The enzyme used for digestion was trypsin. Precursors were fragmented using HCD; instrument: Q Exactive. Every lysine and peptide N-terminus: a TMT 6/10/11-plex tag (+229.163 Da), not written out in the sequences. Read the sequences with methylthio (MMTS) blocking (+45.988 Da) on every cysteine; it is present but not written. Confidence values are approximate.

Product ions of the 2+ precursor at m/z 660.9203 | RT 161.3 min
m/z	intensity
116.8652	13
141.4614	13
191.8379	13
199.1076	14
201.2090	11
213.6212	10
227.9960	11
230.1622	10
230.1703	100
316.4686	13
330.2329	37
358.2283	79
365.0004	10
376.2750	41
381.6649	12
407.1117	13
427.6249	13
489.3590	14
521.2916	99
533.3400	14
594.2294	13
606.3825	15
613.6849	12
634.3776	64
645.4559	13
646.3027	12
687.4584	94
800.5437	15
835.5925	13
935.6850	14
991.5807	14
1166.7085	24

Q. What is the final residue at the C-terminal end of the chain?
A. Residue: lysine (K).

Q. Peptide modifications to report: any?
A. No, none.

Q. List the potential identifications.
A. {"QYLPTIK": 0.95}

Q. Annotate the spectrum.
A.
internal-PT 199.11
whole tag 230.17
a1 330.23
b1 358.23
y1 376.28
y2 489.36
b2 521.29
a3 606.38
b3 634.38
y4 687.46
y5 800.54